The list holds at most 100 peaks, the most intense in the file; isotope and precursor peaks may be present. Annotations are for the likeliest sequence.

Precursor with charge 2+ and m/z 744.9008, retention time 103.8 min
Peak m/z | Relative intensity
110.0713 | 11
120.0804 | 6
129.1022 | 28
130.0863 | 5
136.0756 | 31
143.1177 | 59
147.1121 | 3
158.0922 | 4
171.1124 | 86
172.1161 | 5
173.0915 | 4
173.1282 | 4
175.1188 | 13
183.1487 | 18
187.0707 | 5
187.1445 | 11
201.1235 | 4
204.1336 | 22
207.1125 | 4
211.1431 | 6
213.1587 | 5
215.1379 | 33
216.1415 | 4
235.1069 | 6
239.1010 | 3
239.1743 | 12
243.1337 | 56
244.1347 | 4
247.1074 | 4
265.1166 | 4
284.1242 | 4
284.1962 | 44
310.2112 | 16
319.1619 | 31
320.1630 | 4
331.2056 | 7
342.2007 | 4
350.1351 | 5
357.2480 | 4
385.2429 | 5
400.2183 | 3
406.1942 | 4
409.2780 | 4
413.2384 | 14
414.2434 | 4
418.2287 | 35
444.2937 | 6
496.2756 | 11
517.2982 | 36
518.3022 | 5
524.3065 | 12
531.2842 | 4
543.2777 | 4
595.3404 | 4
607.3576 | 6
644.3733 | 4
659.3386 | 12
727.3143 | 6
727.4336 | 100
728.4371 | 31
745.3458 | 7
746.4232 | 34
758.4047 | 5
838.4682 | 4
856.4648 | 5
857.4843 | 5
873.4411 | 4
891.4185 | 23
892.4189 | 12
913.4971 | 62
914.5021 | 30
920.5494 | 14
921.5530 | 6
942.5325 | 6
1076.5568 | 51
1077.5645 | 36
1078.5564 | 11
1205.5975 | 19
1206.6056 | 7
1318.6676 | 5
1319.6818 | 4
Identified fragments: 727.4336 y7; 171.1124 b2; 913.4971 y9; 143.1177 a2; 243.1337 int. LE; 1076.5568 y10; 284.1962 b3; 517.2982 y5; 1077.5645 y10 iso1; 418.2287 y4; 215.1379 int. LE-28; 136.0756 immonium Y; 728.4371 y7 iso1; 319.1619 y3; 914.5021 y9 iso1; 129.1022 y1-18; 204.1336 y2; 1205.5975 y11; 183.1487 int. PI-28; 310.2112 int. PIV; 413.2384 b4; 524.3065 int. PIVVD; 1206.6056 y11 iso1; 211.1431 int. PI; 385.2429 a4; 130.0863 y1-17; 213.1587 int. VL; 172.1161 b2 iso1; 187.0707 int. GE; 518.3022 y5 iso1; 350.1351 int. EYG; 284.1242 int. GEP; 406.1942 int. LEY; 244.1347 int. LE iso1; 409.2780 int. PIVV; 320.1630 y3 iso1; 216.1415 int. LE-28 iso1; 838.4682 y8-18; 414.2434 b4 iso1; 342.2007 int. VLE; 400.2183 y4-18; 147.1121 y1
Top candidate: AVLEYGEPIVVDGK
Chance of being right: 99%
Formula: C68H109N15O22; Calculated mass: 1487.7872 Da; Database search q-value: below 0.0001; Observed mass: 1487.787 Da

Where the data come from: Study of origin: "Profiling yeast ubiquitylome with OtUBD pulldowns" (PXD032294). Derived from Saccharomyces cerevisiae. Experimental condition: material: whole cell lysate, affinity pulldown eluate; medium: YPD; time: mid-exponential phase. The digestion used trypsin. Measurements were performed with Q Exactive as the instrument.